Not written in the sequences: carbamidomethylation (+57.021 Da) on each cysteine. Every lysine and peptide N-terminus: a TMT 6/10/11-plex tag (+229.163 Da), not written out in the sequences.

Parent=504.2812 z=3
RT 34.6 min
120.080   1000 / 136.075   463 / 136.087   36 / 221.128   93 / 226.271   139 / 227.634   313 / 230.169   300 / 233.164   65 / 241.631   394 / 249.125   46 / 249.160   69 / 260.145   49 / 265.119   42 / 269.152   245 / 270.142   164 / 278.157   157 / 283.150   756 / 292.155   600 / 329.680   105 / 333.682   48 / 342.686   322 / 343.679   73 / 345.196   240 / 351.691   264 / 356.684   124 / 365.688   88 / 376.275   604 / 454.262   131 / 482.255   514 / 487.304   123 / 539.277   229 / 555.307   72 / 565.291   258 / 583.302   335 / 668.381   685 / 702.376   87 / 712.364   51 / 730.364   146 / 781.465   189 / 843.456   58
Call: DHTFLYEK
Reliability: firm, 99%
Mods: only the fixed ones | Precursor mass error: -1.0 ppm | Protein: Ergosterol biosynthetic protein 28 homolog (ERG28, Q9UKR5) | Residues: 29-36 | Observed mass: 1509.822 Da | Order not fixed by the main ion series: Y6-E7
Explained peaks: {"immonium F": 120.08, "immonium Y": 136.08, "TF-28 internal": 221.13, "whole tag": 230.17, "b2^2": 241.63, "TF internal": 249.13, "b3-18^2": 283.15, "b3^2": 292.16, "b1": 345.20, "b4-18^2": 356.68, "b4^2": 365.69, "y1": 376.28, "a2": 454.26, "b2": 482.26, "y2-18": 487.30, "a3": 555.31, "b3-18": 565.29, "b3": 583.30, "y3": 668.38, "a4": 702.38, "b4-18": 712.36, "b4": 730.36, "y4": 781.47, "b5": 843.46}

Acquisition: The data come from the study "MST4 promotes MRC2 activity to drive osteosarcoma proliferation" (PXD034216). The sample originates from Homo sapiens. Experimental condition: strain: SaOS-2; material: osteosarcoma cells; tmt mix: MST4 overexpression and empty vector control, three replicates each. Protease used: trypsin. Instrument used: Orbitrap Fusion. Fragmentation used: HCD.